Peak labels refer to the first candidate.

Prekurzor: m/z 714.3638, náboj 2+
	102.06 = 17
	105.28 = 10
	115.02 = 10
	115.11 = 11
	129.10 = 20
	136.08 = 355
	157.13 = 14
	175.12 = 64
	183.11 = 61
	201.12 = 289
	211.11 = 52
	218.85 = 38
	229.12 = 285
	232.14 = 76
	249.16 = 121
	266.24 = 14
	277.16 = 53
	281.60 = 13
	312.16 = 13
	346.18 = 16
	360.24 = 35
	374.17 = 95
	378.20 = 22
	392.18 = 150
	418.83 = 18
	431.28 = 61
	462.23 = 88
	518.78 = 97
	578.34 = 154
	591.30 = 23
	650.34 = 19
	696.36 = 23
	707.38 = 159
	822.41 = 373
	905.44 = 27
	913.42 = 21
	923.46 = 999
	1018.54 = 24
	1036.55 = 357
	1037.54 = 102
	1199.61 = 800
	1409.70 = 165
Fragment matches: y1 (175.12), y2 (232.14), y3 (360.24), y4 (431.28), y5 (578.34), y6 (707.38), y7 (822.41), y8 (923.46), y8++ (462.23), y9 (1036.55), y9++ (518.78), y10 (1199.61), b2 (229.12), b3 (392.18), y8-H2O (905.44), y9-H2O (1018.54), y10-H2O++ (591.30), b2-H2O (211.11), b3-H2O (374.17), a1 (102.06), a2 (201.12), internal YL-CO (249.16), internal YL (277.16), internal YLT (378.20), immonium Y (136.08)
Likeliest peptide: EVYLTDEFAKGR
Estimated probability: 0.99
Other candidates: none in contention
Formula: C64H98N16O21
Calculated monoisotopic mass: 1426.7092 Da
Error: +2.7 ppm
From protein: Vacuolar protein sorting-associated protein 35 (VPS35, Q96QK1)
Protein's organism: Homo sapiens
Neutral mass: 1426.713 Da
Order taken from the database: E1-V2

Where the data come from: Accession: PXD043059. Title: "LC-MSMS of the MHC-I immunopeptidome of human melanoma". Material from Homo sapiens was analysed. Sample conditions: extract: MHC class I immunoprecipitated peptides. Proteolytic digestion was not part of the sample preparation. Instrument used: orbitrap.